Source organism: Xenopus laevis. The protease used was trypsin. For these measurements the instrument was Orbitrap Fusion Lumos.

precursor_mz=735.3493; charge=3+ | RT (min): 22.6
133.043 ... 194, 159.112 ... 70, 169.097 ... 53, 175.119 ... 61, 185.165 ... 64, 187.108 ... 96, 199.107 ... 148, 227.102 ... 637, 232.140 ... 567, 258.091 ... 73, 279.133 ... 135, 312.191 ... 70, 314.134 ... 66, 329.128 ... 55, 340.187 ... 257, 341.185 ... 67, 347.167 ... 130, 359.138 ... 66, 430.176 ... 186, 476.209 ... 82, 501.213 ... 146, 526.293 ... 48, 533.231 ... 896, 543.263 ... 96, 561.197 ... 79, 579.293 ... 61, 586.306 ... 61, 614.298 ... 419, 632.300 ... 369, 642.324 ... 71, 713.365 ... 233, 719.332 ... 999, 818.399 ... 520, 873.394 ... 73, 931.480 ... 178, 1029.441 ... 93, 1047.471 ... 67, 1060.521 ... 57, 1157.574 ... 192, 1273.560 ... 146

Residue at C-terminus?
Residue: arginine (R).

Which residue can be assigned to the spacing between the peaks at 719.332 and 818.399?
A gap of 99.067 fits valine (V), residue mass 99.068.

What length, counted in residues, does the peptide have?
It has 21 residues.

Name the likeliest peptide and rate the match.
{"APC(cam)TAIVC(cam)SSPEIVSVGEDGR": "secure"}

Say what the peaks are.
175.119,y1
232.140,y2
347.167,y3
476.209,y4
533.231,y5
632.300,y6
719.332,y7
818.399,y8
931.480,y9
1060.521,y10
1157.574,y11
579.293,y11^2
169.097,b2
329.128,b3
430.176,b4
501.213,b5
614.298,b6
713.365,b7
873.394,b8
1273.560,b12
1029.441,b10-H2O
159.112,internal-VS-CO
187.108,internal-VS
199.107,internal-PE-CO
227.102,internal-PE
258.091,internal-PC(cam)
314.134,internal-SPE
340.187,internal-PEI
359.138,internal-PC(cam)T
543.263,internal-PC(cam)TAI
642.324,internal-PC(cam)TAIV
133.043,C(cam) immonium

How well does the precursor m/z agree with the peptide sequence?
The theoretical value, m/z 735.3489, yields a relative error of +0.5 ppm.

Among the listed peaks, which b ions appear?
b2, b3, b4, b5, b6, b7, b8 and b12.

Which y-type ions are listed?
y1, y2, y3, y4, y5, y6, y7, y8, y9, y10 and y11.

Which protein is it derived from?
MGC154553 protein (nup43.S, Q05AW3), residues 129 to 149 (other genes whose proteins hold it: 1).